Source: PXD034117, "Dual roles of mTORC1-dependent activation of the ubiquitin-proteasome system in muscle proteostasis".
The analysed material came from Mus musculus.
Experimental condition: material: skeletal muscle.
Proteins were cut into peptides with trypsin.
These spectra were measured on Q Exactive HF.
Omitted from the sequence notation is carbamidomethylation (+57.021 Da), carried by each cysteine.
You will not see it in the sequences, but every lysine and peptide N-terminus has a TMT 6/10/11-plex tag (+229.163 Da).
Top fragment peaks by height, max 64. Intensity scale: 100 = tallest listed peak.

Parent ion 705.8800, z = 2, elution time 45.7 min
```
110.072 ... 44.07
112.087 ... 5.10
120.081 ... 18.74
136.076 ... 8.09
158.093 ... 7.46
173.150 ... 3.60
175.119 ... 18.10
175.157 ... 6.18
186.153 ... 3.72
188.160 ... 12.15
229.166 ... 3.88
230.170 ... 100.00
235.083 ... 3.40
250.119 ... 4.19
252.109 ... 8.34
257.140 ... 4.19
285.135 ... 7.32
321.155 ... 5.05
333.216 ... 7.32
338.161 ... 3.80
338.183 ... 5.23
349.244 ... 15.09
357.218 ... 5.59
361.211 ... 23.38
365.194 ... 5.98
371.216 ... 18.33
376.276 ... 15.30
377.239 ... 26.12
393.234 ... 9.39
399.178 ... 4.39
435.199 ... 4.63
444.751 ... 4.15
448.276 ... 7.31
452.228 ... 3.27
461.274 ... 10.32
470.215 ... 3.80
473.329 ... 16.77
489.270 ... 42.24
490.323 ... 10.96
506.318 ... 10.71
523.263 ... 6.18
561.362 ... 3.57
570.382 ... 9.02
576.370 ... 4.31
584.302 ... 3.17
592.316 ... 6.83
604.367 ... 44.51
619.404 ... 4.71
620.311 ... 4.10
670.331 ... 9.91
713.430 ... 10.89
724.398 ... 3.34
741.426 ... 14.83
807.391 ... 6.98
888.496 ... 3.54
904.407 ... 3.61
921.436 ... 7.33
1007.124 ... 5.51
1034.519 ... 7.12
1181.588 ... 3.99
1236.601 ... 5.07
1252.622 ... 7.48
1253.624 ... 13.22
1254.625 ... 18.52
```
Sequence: FLNHFANYR (99%)
Modifications: only the fixed ones; Precursor mass error: +3.4 ppm; Protein match: NADH dehydrogenase [ubiquinone] 1 alpha subcomplex subunit 9, mitochondrial (Ndufa9, Q9DC69); Protein positions: 213-221; Neutral mass: 1409.745 Da; Order not shown by the fragments: none
Peak annotations: H immonium at 110.07, R-NH3 immonium at 112.09, F immonium at 120.08, Y immonium at 136.08, y1-NH3 at 158.09, y1 at 175.12, whole tag at 230.17, internal NH at 252.11, internal HF-CO at 257.14, internal HF at 285.14, y2-NH3 at 321.16, y2 at 338.18, a1 at 349.24, internal LNH at 365.19, b4^2 at 371.22, b1 at 377.24, internal NHF at 399.18, y3-NH3 at 435.20, b5^2 at 444.75, y3 at 452.23, internal NHFA at 470.22, b2 at 490.32, y4 at 523.26, a3 at 576.37, b3 at 604.37, y5 at 670.33, a4 at 713.43, b4-NH3 at 724.40, b4 at 741.43, y6 at 807.39, b5 at 888.50, y7-NH3 at 904.41, y7 at 921.44, y8 at 1034.52